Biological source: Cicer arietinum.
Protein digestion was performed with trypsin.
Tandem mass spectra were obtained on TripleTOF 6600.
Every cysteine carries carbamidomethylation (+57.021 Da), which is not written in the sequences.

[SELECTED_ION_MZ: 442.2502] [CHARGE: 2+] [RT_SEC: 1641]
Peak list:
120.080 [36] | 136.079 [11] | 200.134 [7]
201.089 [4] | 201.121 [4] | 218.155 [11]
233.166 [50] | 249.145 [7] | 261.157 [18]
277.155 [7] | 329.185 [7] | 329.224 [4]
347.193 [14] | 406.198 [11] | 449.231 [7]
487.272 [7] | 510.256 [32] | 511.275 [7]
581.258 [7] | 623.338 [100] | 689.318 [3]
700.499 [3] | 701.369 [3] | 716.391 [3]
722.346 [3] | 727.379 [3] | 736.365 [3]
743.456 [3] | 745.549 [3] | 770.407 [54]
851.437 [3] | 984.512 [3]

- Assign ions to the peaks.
  Imm-F	120.080
y2-NH3	201.121
a2	233.166
b2	261.157
int LY	277.155
y3-H2O	329.185
y3	347.193
int LYE	406.198
y4	510.256
y5	623.338
y6	770.407

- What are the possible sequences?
  LFLYEAK
P(correct): 98%

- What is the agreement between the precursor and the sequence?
  The expected m/z is 442.2498, making the error +0.8 ppm.

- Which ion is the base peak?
  What appears at m/z 623.338 is y5, namely the last 5 residues (LYEAK), charge 1+.